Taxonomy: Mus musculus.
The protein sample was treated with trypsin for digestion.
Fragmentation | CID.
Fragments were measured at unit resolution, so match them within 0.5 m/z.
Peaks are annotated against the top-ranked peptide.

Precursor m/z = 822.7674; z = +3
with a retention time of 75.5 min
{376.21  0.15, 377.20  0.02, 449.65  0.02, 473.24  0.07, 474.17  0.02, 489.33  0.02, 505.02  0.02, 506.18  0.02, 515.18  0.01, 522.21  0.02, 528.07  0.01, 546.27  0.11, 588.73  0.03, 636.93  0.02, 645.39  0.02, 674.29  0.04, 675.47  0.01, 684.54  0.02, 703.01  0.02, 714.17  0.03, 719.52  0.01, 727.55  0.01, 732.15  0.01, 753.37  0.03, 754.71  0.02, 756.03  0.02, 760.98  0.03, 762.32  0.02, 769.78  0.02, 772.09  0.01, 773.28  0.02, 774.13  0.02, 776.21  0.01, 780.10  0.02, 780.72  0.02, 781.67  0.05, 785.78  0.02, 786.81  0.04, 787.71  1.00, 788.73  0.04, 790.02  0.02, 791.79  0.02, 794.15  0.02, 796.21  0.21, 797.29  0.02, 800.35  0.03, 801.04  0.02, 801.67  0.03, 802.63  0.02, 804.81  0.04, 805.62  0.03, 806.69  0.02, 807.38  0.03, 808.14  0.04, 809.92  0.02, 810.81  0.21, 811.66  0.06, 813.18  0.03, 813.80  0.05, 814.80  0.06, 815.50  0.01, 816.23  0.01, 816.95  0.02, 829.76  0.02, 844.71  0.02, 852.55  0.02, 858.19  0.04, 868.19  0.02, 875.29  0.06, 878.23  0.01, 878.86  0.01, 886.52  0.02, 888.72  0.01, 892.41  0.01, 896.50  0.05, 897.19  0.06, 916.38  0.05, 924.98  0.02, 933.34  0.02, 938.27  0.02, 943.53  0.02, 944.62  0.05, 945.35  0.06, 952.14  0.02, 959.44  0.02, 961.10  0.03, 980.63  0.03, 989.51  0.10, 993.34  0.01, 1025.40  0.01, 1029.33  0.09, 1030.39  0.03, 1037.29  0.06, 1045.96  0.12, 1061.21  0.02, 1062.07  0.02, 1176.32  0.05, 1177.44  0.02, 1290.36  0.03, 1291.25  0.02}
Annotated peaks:
  787.71 b12-H2O 2+
  796.21 b12 2+
  376.21 y1
  1045.96 b17 2+
  546.27 y3
  989.51 b16 2+
  1029.33 b7
  875.29 y6
  916.38 b6
  674.29 y4
  714.17 b4
  1030.39 b7 isotope
  489.33 y2
  377.20 y1 isotope
  675.47 y4 isotope
Putative peptide: (tmt)-EQNLTTLFNDGENSQGLK(tmt)
Estimated confidence: secure
Modified residues: a TMT 6/10/11-plex tag on the N-terminus and a TMT 6/10/11-plex tag on K18 | Theoretical neutral mass: 2465.2804 Da | Precursor mass error: -0.0 ppm | Explained intensity: 47% | Bond coverage: 8 of 17 | Protein: Erythroid differentiation-related factor 1 (Edrf1, Q6GQV7) | Position in protein: 284-301 | Order not fixed by the main ion series: E1-L4, F8-E12, N13-S14